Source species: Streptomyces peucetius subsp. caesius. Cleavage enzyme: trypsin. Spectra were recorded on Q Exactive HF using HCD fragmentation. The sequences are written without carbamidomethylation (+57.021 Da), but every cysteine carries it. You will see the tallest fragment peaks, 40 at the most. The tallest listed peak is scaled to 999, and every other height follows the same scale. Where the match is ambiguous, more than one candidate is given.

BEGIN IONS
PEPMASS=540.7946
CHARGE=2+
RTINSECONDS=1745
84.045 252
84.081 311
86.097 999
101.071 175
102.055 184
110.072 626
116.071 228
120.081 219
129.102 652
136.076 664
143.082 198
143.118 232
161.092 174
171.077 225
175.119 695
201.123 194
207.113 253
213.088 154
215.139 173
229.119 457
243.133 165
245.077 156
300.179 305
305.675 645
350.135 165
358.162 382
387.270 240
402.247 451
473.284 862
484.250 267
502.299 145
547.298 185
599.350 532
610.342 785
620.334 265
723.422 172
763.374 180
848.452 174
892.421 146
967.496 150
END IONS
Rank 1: IDELHAGLGR
Reliability: 99%
Mods: none
Elemental formula: C46H77N15O15
Calculated mass: 1079.5724 Da
Precursor mass error: +2.1 ppm
Share of listed intensity explained: 57%
Backbone bonds with an ion: 7 of 9
Neutral mass: 1079.575 Da
Peak annotations:
  86.10 immonium L/I
  473.28 y5
  610.34 y6
  175.12 y1
  305.68 y6++
  110.07 immonium H
  229.12 b2
  402.25 y4
  358.16 b3
  484.25 y9++
  84.05 immonium E-H2O
  201.12 a2
  102.06 immonium E
  215.14 int EL-CO
  723.42 y7
  243.13 int EL
  245.08 int DE
  967.50 y9